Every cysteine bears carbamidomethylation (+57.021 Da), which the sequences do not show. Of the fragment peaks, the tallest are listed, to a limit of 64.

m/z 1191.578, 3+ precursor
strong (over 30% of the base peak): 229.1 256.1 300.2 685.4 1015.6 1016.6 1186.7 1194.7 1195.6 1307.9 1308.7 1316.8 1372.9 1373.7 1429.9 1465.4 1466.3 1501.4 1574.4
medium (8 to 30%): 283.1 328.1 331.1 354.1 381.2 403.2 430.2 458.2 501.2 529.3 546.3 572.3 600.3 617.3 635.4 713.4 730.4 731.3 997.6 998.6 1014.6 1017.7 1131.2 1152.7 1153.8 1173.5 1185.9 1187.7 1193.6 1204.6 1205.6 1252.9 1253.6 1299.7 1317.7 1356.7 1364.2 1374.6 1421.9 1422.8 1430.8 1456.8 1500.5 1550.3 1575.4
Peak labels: nothing assigned
ID: no peptide assigned

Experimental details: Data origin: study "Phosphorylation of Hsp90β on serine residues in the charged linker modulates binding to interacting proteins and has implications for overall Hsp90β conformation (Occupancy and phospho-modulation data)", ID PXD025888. The analysed material came from Homo sapiens. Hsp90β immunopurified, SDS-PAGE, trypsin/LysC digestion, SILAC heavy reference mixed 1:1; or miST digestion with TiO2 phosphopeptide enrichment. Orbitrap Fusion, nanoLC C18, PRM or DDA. The experiment used Orbitrap Fusion as its mass spectrometer. Fragment tolerance: 0.5 m/z.